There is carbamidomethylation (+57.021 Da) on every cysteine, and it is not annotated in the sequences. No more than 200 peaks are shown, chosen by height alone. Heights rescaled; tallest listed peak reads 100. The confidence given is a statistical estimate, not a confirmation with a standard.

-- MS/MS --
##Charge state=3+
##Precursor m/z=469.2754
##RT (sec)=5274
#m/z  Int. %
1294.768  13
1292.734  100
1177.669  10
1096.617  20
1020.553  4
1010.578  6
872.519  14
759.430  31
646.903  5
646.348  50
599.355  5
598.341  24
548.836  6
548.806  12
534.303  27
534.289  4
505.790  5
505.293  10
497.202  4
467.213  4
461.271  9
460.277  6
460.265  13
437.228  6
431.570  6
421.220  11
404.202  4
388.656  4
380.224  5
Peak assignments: 380.224 [y5++]; 421.220 [internal PVSH]; 460.265 [y3]; 505.293 [y7++]; 534.303 [b5]; 548.806 [y8++]; 598.341 [y9++]; 646.348 [y4]; 759.430 [y5]; 872.519 [y6]; 1096.617 [y8]; 1177.669 [y9-H2O]; 1292.734 [y10]
Peptide matches: {"LPVSHLLWWVR": "99%"}
Modified residues: none
Theoretical neutral mass: 1404.8030 Da
Intensity explained: 78%
Bond coverage: 8 of 10

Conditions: Proteins were digested with trypsin. Acquisition was done on timsTOF HT.